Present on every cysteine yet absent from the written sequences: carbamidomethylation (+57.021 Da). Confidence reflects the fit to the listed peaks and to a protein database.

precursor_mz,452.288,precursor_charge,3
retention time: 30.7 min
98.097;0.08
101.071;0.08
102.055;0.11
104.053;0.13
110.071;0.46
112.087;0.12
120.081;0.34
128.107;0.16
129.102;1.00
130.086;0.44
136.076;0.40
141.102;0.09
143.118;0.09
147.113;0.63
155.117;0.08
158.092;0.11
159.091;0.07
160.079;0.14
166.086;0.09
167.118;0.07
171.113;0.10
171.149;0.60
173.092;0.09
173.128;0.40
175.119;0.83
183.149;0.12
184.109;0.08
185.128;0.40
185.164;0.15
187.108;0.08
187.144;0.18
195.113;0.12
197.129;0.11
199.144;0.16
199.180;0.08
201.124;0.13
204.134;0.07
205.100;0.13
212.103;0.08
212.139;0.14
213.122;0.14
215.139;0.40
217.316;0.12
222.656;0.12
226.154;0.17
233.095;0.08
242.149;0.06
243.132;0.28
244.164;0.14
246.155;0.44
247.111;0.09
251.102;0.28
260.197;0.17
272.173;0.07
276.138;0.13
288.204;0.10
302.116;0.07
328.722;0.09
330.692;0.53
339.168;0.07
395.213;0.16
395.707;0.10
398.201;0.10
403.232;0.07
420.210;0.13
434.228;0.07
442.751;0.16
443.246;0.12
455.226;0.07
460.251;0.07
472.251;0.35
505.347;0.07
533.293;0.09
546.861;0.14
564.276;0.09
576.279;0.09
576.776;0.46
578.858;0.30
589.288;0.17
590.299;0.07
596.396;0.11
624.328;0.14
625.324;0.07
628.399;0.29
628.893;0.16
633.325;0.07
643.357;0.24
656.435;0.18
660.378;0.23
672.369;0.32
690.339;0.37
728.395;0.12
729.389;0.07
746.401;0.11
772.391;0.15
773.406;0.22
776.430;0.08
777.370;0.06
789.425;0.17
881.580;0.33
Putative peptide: VVM[Oxidation]KPKPLSVLK (prob. 0.99)
PTMs: oxidation on M3; Elemental formula: C63H115N15O15S; Theoretical neutral mass: 1353.8418 Da; Explained intensity: 27%; Backbone bonds with an ion: 7 of 11; Source protein: Dual E2 ubiquitin-conjugating enzyme/E3 ubiquitin-protein ligase BIRC6 (Birc6, O88738); Residues: 4536-4547; Observed mass: 1353.842 Da; Residues the ladder does not order: P5-K6, P7-V10
Fragment ions: 147.11 (y(1)); 260.20 (y(2)); 656.44 (y(6)); 328.72 (y(6)^2); 881.58 (y(8)); 505.35 (y(9)^2); 578.86 (y(10)^2); 628.40 (y(11)^2); 199.14 (b(2)); 129.10 (y(1)-H2O); 130.09 (y(1)-NH3); 215.14 (y(4)-NH3^2); 546.86 (y(10)-CH4SO^2); 596.40 (y(11)-CH4SO^2); 171.15 (a(2)); 104.05 (Imm-M)

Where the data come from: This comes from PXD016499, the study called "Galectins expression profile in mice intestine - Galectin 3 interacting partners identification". Taxonomy: Mus musculus. Sample conditions: strain: C57BL/6; material: jejunum enterocytes. The peptides result from digestion with trypsin. Fragmentation was carried out by HCD.